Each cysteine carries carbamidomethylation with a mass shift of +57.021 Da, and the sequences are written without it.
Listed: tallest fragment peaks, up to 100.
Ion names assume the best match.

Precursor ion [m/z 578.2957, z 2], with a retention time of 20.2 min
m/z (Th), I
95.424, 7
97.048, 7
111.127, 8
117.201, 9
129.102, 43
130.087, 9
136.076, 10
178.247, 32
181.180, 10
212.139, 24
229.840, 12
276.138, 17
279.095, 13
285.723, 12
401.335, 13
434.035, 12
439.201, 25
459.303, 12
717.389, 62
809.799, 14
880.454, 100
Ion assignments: {"y6": 717.389, "y7 +Y": 880.454, "b2 +M(+15.99)K": 276.138, "b3 +Y": 439.201, "b2-CH4SO": 212.139, "immonium Y": 136.076}
Interpretation: M(+15.99)KYVNETVR
ID confidence: fairly high, 90%
Alternative assignments: none close
PTMs: oxidation on M1
Molecular formula: C49H82N14O16S
Mass error: +1.3 ppm
Bond coverage: 2 of 8
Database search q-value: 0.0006
Measured neutral mass: 1154.577 Da
Stretches of unproven order: M1-K2, V4-R9

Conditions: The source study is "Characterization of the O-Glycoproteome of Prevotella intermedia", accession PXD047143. Material from Prevotella intermedia ATCC 25611 = DSM 20706 was analysed. Recorded for this sample: strain: ATCC 25611. Enzyme used for proteolysis: trypsin. The spectra were recorded on Orbitrap Fusion Lumos.